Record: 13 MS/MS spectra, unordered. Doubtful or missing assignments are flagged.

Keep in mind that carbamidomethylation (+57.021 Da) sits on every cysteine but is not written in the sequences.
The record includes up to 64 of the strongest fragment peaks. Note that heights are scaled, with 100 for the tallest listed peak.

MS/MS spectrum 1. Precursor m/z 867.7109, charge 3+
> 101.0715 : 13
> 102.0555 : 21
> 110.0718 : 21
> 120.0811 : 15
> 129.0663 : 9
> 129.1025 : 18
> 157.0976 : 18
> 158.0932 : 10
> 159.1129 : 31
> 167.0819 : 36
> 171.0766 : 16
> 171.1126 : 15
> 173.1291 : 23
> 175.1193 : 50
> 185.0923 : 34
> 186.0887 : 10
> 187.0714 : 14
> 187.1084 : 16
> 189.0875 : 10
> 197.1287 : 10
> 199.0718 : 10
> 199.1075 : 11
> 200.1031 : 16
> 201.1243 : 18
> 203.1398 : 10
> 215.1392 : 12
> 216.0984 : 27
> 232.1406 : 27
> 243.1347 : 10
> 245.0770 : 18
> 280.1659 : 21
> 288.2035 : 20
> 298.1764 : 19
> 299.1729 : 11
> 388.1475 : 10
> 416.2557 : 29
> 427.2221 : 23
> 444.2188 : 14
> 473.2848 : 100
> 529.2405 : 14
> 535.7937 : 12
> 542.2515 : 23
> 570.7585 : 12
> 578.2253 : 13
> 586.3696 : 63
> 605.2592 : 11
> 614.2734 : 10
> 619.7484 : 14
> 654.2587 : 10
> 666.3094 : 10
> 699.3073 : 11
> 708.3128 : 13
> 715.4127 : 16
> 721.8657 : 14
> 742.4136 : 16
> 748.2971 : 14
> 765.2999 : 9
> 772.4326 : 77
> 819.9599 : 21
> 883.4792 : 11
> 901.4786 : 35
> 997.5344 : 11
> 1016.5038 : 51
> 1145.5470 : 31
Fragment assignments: y1 +R at 175.1193, y2 +L at 288.2035, y4 +GQ at 473.2848, y5 +I at 586.3696, y6 +E at 715.4127, y7 +G at 772.4326, y8 +E at 901.4786, y9 +D at 1016.5038, y10 +E at 1145.5470, y13++ +PSL at 721.8657, b2 +TN at 216.0984, b4 +GD at 388.1475, y1-NH3 at 158.0932, b2-NH3 at 199.0718, int(PS-CO) at 157.0976, int(PS-H2O) at 167.0819, int(ST-H2O) at 171.0766, int(IG) at 171.1126, int(SL-CO) at 173.1291, int(PS) at 185.0923, int(GQ) at 186.0887, int(EG) at 187.0714, int(ST) at 189.0875, int(SL) at 201.1243, int(LE-CO) at 215.1392, int(LE) at 243.1347, int(ED) at 245.0770, int(LPS-H2O) at 280.1659, int(LPS) at 298.1764, int(IGQ) at 299.1729, int(PSLE) at 427.2221, int(PSLED) at 542.2515, imm(Q) at 101.0715, imm(E) at 102.0555
ID: TNGDSTESSS[+79.9663]LPSLEDEGEIGQLR, long shot; TNGDS[+79.9663]TESSSLPSLEDEGEIGQLR, long shot; TNGDSTES[+79.9663]SSLPSLEDEGEIGQLR, long shot; TNGDSTESS[+79.9663]SLPSLEDEGEIGQLR, long shot
Same sequence; the site is what is uncertain.
Observed mass: 2600.111 Da

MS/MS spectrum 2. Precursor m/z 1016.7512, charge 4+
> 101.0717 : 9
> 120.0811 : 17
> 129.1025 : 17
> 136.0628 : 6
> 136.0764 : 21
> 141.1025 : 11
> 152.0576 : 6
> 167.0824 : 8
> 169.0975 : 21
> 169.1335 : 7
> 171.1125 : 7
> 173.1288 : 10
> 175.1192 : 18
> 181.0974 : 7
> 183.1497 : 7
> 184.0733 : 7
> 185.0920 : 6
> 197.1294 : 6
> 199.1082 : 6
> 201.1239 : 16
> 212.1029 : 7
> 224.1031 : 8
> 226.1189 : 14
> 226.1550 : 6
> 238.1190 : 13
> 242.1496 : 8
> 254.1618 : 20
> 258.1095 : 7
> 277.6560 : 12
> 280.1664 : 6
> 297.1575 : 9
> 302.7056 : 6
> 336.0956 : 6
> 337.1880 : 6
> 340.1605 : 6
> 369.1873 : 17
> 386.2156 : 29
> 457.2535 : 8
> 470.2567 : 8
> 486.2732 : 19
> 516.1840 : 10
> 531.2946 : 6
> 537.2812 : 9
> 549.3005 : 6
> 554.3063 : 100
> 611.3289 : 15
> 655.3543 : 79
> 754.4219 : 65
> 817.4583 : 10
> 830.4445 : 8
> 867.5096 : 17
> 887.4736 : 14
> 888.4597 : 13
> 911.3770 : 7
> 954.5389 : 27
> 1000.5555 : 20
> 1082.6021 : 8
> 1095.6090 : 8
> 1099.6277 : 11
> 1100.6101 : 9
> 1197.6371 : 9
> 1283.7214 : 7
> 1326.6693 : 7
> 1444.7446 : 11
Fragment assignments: nothing assigned
ID: unidentified
Observed mass: 4062.976 Da

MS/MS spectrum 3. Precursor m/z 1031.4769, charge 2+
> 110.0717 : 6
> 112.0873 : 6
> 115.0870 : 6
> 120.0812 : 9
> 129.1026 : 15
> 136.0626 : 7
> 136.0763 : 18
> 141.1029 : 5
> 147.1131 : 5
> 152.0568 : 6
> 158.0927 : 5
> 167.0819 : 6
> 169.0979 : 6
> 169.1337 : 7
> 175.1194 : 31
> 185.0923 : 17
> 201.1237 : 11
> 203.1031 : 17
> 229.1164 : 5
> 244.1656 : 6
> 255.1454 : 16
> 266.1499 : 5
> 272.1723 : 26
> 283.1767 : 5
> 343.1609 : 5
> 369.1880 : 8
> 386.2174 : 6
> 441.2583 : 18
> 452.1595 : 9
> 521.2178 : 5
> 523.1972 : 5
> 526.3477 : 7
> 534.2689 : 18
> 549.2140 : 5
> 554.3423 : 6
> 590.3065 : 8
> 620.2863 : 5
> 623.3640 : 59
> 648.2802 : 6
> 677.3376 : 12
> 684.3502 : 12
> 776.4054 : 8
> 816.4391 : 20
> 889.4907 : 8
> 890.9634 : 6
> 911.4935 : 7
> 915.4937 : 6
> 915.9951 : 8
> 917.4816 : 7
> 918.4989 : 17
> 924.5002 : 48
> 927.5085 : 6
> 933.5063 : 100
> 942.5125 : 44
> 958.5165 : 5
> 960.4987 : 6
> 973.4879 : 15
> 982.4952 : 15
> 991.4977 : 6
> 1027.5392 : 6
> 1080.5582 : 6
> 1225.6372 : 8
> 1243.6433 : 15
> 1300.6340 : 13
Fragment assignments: y1 +R at 175.1194, y2 +P at 272.1723, y3 +N at 386.2174, y5 +GF at 590.3065, y6 +S at 677.3376, y7 +V at 776.4054, y8 +I at 889.4907, b5 at 441.2583, b6 +I at 554.3423, y1-NH3 at 158.0927, y2-NH3 at 255.1454, y3-NH3 at 369.1880, y9-H3PO4 at 958.5165, y12-H3PO4 at 1243.6433, b7-H3PO4 at 623.3640, a6 at 526.3477, prec-H3PO4++ at 982.4952, imm(R-NH3) at 112.0873, imm(F) at 120.0812
ID: LGGGRIS[+79.9663]PTSS[+79.9663]IVSGFNPR, likely; LGGGRIS[+79.9663]PTS[+79.9663]SIVSGFNPR, long shot; LGGGRIS[+79.9663]PT[+79.9663]SSIVSGFNPR, long shot
Same sequence; the site is what is uncertain.
Observed mass: 2060.939 Da

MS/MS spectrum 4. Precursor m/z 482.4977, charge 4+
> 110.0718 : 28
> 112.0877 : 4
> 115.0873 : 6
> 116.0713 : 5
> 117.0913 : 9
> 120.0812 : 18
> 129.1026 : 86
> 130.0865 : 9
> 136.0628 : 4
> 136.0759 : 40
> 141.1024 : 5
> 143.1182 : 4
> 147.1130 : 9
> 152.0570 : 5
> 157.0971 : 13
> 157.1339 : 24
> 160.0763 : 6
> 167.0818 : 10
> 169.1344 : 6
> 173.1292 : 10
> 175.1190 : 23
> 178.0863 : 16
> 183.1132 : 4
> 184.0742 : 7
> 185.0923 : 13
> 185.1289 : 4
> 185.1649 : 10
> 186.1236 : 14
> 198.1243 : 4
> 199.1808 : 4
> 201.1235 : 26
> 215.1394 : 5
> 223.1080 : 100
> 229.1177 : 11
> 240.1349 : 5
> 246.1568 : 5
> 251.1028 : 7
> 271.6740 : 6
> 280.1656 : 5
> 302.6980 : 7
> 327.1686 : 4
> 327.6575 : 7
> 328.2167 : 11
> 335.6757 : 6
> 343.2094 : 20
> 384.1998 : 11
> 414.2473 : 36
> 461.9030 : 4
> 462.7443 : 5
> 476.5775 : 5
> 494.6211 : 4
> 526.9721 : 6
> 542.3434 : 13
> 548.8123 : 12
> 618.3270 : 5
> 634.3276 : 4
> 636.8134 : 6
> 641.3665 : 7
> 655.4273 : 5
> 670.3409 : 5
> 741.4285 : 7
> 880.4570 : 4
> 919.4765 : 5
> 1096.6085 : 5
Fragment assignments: y1 +R at 175.1190, y2 +A at 246.1568, y3 +P at 343.2094, y4 +A at 414.2473, y5 +K at 542.3434, y5++ at 271.6740, y6 +L at 655.4273, y6++ at 328.2167, b2 +SY at 251.1028, y10-H3PO4 at 1096.6085, y10-H3PO4++ at 548.8123, y12-H3PO4++ at 641.3665, y14-H3PO4++ at 741.4285, a2 at 223.1080, int(APA) at 240.1349, imm(R-NH3) at 112.0877, imm(Y) at 136.0759
ID: SYPSLGKS[+79.9663]KEDLKAPAR, near certain
Theoretical neutral mass: 1925.9612 Da; Cleavages seen: 7 of 16; Observed mass: 1925.962 Da

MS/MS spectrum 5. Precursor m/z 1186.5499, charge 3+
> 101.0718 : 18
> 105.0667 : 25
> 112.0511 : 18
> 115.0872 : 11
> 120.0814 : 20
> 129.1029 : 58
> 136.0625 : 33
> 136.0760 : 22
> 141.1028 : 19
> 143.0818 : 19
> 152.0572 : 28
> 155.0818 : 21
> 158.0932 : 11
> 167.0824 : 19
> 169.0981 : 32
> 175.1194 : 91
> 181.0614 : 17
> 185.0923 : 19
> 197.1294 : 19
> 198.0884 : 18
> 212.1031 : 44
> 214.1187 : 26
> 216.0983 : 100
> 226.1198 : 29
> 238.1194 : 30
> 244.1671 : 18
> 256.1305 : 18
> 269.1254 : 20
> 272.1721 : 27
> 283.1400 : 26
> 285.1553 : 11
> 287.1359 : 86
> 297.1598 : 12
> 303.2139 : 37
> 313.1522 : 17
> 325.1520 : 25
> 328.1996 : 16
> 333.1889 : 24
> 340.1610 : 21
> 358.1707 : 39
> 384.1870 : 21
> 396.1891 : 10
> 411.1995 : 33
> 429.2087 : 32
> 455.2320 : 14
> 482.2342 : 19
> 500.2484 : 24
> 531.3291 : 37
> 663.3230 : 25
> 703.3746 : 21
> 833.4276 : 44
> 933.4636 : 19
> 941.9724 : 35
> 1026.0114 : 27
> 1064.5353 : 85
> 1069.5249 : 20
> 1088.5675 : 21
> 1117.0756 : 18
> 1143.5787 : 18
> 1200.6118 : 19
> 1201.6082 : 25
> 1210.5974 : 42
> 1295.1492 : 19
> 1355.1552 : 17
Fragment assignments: nothing assigned
ID: no confident match
Observed mass: 3556.628 Da

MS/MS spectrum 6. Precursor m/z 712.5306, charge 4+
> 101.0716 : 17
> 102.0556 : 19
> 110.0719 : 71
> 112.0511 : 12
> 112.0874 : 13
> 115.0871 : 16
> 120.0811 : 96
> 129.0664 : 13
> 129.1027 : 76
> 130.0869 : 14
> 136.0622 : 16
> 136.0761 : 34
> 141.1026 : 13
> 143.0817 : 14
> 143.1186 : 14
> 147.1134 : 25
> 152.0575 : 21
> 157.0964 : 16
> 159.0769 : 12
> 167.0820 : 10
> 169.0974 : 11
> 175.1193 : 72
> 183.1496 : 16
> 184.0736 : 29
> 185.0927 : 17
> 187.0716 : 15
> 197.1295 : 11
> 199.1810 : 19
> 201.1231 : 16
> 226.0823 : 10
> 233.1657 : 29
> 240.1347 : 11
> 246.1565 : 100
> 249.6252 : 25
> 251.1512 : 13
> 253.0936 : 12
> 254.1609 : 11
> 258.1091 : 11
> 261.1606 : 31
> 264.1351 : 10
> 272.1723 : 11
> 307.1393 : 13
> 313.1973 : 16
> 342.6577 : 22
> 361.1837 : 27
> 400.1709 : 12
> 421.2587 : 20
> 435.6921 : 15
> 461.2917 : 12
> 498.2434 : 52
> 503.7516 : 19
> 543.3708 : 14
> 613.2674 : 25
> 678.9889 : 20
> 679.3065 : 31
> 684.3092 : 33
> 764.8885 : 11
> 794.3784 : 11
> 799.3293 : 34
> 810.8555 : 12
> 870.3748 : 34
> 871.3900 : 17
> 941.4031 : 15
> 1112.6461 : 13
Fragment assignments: nothing assigned
ID: unknown
Observed mass: 2846.093 Da

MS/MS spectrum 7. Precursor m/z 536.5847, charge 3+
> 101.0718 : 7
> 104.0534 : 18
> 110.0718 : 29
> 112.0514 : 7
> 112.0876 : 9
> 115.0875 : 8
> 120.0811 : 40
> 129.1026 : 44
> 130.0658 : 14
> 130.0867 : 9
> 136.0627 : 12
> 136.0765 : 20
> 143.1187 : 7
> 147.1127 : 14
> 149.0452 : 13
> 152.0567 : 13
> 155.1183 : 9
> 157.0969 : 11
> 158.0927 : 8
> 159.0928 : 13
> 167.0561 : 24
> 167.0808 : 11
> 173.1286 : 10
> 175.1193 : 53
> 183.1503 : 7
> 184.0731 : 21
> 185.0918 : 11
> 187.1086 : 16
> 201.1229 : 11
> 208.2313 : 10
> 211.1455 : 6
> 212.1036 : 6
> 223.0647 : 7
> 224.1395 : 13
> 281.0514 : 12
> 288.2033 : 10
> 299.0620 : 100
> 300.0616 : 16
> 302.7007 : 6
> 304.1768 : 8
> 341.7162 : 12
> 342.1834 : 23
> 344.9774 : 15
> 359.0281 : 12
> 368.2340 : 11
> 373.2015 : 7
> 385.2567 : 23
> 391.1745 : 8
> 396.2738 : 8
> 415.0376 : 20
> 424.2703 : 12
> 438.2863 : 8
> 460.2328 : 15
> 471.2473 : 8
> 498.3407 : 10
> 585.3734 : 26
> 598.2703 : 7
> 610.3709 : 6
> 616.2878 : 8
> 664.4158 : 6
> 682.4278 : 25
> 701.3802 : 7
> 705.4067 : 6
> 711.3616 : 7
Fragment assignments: nothing assigned
ID: unknown
Observed mass: 1606.732 Da

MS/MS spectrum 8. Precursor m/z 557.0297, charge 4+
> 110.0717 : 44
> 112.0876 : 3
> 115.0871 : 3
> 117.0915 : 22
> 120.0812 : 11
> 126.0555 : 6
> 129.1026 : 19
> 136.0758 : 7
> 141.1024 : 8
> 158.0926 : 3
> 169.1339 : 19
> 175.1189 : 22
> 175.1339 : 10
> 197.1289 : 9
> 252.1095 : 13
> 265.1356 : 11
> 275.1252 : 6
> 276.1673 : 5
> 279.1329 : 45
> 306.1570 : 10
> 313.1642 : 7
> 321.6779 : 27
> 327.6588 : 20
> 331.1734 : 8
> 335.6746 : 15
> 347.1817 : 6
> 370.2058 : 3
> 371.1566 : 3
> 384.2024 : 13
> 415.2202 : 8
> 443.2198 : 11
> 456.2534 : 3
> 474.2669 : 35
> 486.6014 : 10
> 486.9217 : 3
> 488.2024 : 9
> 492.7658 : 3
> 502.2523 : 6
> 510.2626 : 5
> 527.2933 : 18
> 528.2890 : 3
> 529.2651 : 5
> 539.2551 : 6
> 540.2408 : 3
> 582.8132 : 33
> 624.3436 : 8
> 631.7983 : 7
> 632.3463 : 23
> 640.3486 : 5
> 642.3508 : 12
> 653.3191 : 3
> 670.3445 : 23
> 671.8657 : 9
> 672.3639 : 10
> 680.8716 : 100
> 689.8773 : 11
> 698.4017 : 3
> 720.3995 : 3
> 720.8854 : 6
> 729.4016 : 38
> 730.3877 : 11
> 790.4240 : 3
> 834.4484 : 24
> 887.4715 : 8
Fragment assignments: y1 +R at 175.1189, y2 +T at 276.1673, y4 +PT at 474.2669, y11++ at 631.7983, b3 +PAH at 306.1570, b4 +H at 443.2198, b5++ +N at 279.1329, b6 +L at 670.3445, b6++ at 335.6746, b7++ +P at 384.2024, y1-NH3 at 158.0926, y4-H2O at 456.2534, y6-H3PO4 at 640.3486, y8-H3PO4 at 834.4484, y11-H3PO4++ at 582.8132, y12-H3PO4++ at 632.3463, y13-H3PO4++ at 680.8716, y14-H3PO4++ at 729.4016, b5-H2O at 539.2551, b5-NH3 at 540.2408, b6-NH3 at 653.3191, a2 at 141.1024, a4 at 415.2202, a6 at 642.3508, int(PV-CO) at 169.1339, int(PV) at 197.1289, int(HN) at 252.1095, int(HH) at 275.1252, int(SSR-H2O) at 313.1642, int(SSR) at 331.1734, int(HHNL) at 502.2523, int(PVSSR) at 527.2933, int(PPVSSR) at 624.3436, imm(H) at 110.0717, imm(R-NH3) at 112.0876, int(PVSSR) iso1 at 528.2890
ID: PAHHNLPPVSSRPPPS[+79.9663]PTTR, near certain
Theoretical neutral mass: 2224.0902 Da; Cleavages seen: 9 of 19; Observed mass: 2224.090 Da

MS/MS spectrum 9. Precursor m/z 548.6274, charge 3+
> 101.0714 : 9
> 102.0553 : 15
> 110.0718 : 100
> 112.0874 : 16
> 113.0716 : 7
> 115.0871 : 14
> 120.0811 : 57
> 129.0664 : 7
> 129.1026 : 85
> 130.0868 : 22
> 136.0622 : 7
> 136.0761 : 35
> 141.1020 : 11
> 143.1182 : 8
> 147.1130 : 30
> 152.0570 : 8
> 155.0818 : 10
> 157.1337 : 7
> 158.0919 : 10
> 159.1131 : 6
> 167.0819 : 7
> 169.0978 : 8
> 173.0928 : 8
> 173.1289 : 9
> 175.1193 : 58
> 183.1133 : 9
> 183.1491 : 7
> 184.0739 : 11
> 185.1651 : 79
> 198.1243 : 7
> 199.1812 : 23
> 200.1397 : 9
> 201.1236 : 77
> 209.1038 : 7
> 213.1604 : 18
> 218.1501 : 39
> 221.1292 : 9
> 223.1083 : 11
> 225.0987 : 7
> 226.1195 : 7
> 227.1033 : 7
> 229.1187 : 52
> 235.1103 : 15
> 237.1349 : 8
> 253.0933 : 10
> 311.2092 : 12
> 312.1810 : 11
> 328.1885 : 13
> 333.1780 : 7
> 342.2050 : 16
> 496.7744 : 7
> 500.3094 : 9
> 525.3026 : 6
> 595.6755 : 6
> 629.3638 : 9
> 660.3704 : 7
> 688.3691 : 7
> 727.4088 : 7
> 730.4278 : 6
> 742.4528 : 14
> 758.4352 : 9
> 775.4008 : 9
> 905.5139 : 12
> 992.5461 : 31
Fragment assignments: y1 +K at 147.1130, y2 +A at 218.1501, y3 +D at 333.1780, b2 +VL at 213.1604, b3 +D at 328.1885, y1-H2O at 129.1026, y1-NH3 at 130.0868, y2-H2O at 200.1397, y2-NH3 at 201.1236, y6-H3PO4 at 629.3638, y7-H3PO4 at 742.4528, y8-H3PO4 at 905.5139, y9-H3PO4 at 992.5461, y9-H3PO4++ at 496.7744, a2 at 185.1651, int(LDL) at 342.2050, imm(Y) at 136.0761
ID: VLDLISYIS[+79.9663]KVDAK, near certain
Theoretical neutral mass: 1642.8583 Da; Cleavages seen: 5 of 13; Observed mass: 1642.860 Da

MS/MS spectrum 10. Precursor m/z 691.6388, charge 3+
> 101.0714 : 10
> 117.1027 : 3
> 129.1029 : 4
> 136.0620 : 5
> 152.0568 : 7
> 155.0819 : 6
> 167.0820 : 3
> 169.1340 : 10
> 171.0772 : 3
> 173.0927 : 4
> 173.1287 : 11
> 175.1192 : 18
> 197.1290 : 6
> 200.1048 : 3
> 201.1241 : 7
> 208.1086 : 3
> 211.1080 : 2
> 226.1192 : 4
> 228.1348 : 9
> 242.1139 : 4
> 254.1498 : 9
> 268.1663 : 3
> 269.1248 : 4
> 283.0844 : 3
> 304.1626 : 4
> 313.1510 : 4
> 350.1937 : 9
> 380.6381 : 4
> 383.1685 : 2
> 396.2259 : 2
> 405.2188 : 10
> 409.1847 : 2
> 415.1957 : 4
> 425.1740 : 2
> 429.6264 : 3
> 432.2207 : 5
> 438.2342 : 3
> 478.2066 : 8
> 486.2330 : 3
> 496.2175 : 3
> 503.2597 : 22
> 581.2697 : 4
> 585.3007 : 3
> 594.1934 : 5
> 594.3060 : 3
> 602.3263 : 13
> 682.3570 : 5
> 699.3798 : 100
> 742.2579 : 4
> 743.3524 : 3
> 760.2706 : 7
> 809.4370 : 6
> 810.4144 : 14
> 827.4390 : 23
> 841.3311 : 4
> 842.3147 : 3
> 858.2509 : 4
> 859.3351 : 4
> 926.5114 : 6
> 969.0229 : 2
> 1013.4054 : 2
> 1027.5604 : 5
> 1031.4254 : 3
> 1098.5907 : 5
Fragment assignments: y1 +R at 175.1192, y2 +E at 304.1626, y3 +Q at 432.2207, y4 +A at 503.2597, y5 +V at 602.3263, y6 +P at 699.3798, y6++ at 350.1937, y7 +Q at 827.4390, y8 +V at 926.5114, y9 +T at 1027.5604, y10 +A at 1098.5907, y3-NH3 at 415.1957, y4-NH3 at 486.2330, y5-NH3 at 585.3007, y6-NH3 at 682.3570, y7-NH3 at 810.4144, y7-H2O++ at 405.2188, b2-H3PO4 at 171.0772, b3-H3PO4 at 242.1139, b4-H3PO4 at 313.1510, b6-H3PO4 at 594.1934, b8-H2O at 858.2509, int(AT-H2O) at 155.0819, int(PV-CO) at 169.1340, int(AT) at 173.0927, int(TV-CO) at 173.1287, int(PV) at 197.1290, int(AQ) at 200.1048, int(TV) at 201.1241, int(QP) at 226.1192, int(VQ) at 228.1348, int(PVA) at 268.1663, int(QPVA) at 396.2259, imm(Q) at 101.0714
ID: TS[+79.9663]AANS[+79.9663]PSVATVQPVAQER, likely; T[+79.9663]SAANS[+79.9663]PSVATVQPVAQER, long shot
Same sequence; the site is what is uncertain.
Observed mass: 2071.895 Da

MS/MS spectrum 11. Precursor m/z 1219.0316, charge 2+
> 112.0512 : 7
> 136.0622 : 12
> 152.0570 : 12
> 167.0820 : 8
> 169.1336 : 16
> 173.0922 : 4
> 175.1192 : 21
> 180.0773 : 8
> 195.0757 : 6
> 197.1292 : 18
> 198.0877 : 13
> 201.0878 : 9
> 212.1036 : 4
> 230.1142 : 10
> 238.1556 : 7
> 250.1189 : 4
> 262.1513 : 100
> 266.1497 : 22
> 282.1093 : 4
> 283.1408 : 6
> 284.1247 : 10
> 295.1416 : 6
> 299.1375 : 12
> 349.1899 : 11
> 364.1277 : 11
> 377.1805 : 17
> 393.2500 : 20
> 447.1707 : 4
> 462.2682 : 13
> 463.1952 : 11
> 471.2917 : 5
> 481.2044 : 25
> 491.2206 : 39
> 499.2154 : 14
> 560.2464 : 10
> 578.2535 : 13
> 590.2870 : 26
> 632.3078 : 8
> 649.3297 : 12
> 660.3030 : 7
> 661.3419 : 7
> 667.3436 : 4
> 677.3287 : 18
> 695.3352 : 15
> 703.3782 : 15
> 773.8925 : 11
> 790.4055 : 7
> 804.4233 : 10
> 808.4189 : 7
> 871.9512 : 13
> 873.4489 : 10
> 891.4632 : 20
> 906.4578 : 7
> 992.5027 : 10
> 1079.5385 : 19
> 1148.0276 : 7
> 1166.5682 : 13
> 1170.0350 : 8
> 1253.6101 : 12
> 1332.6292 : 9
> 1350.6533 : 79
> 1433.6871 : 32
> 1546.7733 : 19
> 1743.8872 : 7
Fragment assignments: y1 +R at 175.1192, y2 +S at 262.1513, y3 +D at 377.1805, y4 +N at 491.2206, y5 +V at 590.2870, y6 +L at 703.3782, y7 +T at 804.4233, y8 +S at 891.4632, y9 +T at 992.5027, y10 +S at 1079.5385, y11 +S at 1166.5682, y12 +S at 1253.6101, y13 +P at 1350.6533, b2 +EA at 201.0878, y8-H2O at 873.4489, y13-H2O at 1332.6292, y14-H3PO4 at 1433.6871, y15-H3PO4 at 1546.7733, y15-H3PO4++ at 773.8925, y17-H3PO4++ at 871.9512, b3-H2O at 284.1247, b5-H3PO4 at 499.2154, b7-H3PO4 at 695.3352, b8-H3PO4 at 808.4189, a2 at 173.0922, prec-H3PO4++ at 1170.0350, int(PV-CO) at 169.1336, int(PV) at 197.1292, int(TQ-H2O) at 212.1036, int(TQ) at 230.1142, int(S[+79.9663]PV) at 364.1277
ID: EATQS[+79.9663]PVLT[+79.9663]PSSSTSTLVNDSR, likely; EAT[+79.9663]QSPVLT[+79.9663]PSSSTSTLVNDSR, long shot
Same sequence; the site is what is uncertain.
Observed mass: 2436.049 Da

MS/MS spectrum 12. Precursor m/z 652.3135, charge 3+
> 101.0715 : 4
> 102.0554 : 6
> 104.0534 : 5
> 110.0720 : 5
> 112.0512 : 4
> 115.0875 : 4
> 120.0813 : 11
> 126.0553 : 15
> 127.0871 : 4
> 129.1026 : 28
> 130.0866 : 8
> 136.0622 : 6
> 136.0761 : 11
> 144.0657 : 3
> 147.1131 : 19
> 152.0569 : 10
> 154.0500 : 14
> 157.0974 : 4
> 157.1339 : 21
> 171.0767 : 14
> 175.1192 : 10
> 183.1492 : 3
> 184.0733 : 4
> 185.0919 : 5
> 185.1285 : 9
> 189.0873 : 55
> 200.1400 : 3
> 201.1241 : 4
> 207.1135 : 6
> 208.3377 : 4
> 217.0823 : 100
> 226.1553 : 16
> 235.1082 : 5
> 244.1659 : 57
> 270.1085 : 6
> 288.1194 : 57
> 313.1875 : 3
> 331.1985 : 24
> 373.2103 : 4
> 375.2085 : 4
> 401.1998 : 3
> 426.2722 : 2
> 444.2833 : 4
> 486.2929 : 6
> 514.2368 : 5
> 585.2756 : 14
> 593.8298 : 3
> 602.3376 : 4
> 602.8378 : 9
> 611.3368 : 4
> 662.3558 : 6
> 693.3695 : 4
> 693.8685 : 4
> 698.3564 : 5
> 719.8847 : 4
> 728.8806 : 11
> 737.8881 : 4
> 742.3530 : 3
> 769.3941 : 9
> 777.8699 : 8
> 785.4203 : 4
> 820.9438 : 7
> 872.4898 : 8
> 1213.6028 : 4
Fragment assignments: y1 +K at 147.1131, y2 +P at 244.1659, y3 +S at 331.1985, y4 +L at 444.2833, y6 +SM at 662.3558, y8 +PL at 872.4898, y13++ at 742.3530, y14++ +A at 777.8699, b2 +SE at 217.0823, b3 +A at 288.1194, b4 +I at 401.1998, y1-H2O at 129.1026, y1-NH3 at 130.0866, y2-H2O at 226.1553, y3-H2O at 313.1875, y3-H2O++ at 157.0974, y4-H2O at 426.2722, y13-H3PO4++ at 693.3695, y14-H3PO4++ at 728.8806, y15-H3PO4++ at 785.4203, y16-H3PO4++ at 820.9438, b3-H2O at 270.1085, a2 at 189.0873, a4 at 373.2103, int(AI-CO) at 157.1339, int(SP) at 185.0919, int(AI) at 185.1285, int(LS) at 201.1241, imm(E) at 102.0554, imm(M) at 104.0534, y13-H3PO4++ iso1 at 693.8685
ID: SEAIASSRNS[+79.9663]PLSMLSPK, very likely; SEAIAS[+79.9663]SRNSPLSMLSPK, long shot
Same sequence; the site is what is uncertain.
Theoretical neutral mass: 1953.9231 Da; Cleavages seen: 10 of 17; Observed mass: 1953.919 Da

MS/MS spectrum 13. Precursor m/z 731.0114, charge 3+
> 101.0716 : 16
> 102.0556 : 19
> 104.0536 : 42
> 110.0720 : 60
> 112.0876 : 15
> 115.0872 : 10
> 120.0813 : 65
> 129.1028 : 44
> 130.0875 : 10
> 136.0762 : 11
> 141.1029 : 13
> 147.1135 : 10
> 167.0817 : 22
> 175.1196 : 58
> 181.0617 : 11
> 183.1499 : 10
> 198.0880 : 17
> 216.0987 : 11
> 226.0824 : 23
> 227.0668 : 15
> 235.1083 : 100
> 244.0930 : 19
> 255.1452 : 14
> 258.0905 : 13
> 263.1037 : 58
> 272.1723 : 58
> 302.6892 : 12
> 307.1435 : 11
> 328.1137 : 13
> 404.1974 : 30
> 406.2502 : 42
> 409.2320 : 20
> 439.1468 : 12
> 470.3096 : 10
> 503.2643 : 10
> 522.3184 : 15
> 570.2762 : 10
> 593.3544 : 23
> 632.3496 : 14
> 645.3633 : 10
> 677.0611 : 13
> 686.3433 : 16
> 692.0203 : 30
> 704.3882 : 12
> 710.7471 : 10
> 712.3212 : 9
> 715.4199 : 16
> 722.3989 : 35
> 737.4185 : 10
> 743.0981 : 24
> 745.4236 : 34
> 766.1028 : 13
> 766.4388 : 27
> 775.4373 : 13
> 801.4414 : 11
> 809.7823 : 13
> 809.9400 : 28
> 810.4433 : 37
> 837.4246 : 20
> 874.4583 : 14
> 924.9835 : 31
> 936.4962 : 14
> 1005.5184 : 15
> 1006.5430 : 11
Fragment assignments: nothing assigned
ID: not identified
Observed mass: 2190.012 Da

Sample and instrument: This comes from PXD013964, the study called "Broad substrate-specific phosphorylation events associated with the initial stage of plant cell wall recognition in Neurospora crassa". The biological source of the sample is Neurospora crassa. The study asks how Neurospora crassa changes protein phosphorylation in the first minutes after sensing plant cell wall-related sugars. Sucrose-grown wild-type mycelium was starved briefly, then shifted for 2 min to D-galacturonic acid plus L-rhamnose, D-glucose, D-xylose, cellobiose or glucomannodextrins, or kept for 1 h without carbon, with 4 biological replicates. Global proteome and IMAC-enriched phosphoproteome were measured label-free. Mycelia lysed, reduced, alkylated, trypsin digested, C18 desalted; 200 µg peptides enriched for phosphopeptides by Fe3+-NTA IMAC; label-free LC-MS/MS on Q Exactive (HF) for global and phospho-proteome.